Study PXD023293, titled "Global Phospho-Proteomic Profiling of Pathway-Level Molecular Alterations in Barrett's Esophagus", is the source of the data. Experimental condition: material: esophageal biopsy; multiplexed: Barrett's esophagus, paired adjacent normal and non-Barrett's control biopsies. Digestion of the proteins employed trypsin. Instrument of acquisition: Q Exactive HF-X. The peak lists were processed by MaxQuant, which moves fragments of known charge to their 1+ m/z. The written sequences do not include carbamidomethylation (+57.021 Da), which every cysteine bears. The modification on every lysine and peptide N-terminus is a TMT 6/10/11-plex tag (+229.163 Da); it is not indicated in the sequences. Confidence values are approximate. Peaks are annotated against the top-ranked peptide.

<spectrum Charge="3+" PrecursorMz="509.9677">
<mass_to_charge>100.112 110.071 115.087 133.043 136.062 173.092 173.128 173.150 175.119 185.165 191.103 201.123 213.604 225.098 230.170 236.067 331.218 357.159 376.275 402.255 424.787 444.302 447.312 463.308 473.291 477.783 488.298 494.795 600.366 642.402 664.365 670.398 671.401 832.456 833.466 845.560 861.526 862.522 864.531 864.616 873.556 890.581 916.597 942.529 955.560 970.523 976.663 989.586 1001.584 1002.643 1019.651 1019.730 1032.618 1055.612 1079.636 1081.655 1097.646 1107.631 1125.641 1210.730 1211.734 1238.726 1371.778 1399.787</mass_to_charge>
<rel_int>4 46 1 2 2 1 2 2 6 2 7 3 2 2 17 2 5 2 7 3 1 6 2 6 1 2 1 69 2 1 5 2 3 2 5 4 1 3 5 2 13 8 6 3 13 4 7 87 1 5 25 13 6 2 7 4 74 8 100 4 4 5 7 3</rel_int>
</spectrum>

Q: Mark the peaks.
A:
ion	m/z
imm. H	110.07
y2-H2O+	173.09
y2+	191.10
intact tag	230.17
b1+	331.22
b2+	402.26
a3+	488.30
b5++	494.80
a4+	845.56
b4+	873.56
a6+	1097.65
b6-H2O+	1107.63
b6+	1125.64
a7+	1210.73
a7+ M+1	1211.73
b7+	1238.73

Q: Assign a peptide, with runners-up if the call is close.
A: TANKDHLVTA (secure, 99%)